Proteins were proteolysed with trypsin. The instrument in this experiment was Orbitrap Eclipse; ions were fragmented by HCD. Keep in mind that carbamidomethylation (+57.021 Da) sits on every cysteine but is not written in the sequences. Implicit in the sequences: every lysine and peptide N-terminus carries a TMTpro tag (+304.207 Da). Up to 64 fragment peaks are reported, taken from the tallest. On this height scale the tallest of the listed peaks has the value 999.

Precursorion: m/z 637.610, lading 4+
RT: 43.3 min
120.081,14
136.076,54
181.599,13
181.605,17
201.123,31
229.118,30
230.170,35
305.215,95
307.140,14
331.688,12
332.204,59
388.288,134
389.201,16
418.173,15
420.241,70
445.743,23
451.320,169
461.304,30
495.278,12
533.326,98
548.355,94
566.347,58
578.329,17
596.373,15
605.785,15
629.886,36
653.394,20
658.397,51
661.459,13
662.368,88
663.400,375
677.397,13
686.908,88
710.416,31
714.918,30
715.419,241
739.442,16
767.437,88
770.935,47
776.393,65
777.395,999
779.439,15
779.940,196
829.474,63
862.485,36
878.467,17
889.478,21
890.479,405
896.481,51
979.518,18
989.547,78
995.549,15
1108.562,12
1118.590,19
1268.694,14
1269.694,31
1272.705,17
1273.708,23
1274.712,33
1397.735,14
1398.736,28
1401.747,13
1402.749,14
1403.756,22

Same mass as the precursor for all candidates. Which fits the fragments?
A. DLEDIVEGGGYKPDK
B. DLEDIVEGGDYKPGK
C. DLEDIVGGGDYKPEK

Chosen: A (DLEDIVEGGGYKPDK).

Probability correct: 99%
Peak labels:
136.076 → imm. Y
201.123 → DI-CO internal
229.118 → DI internal
305.215 → intact tag
332.204 → y3²⁺
420.241 → b1
451.320 → y1
533.326 → b2
548.355 → y4²⁺
566.347 → y2
596.373 → YK internal
629.886 → y5²⁺
653.394 → GYK internal
658.397 → y6²⁺
662.368 → b3
663.400 → y3
686.908 → y7²⁺
710.416 → GGYK internal
715.419 → y8²⁺
770.935 → y9-H2O²⁺
777.395 → b4
779.940 → y9²⁺
829.474 → y10²⁺
862.485 → a5
890.479 → b5
989.547 → b6
1118.590 → b7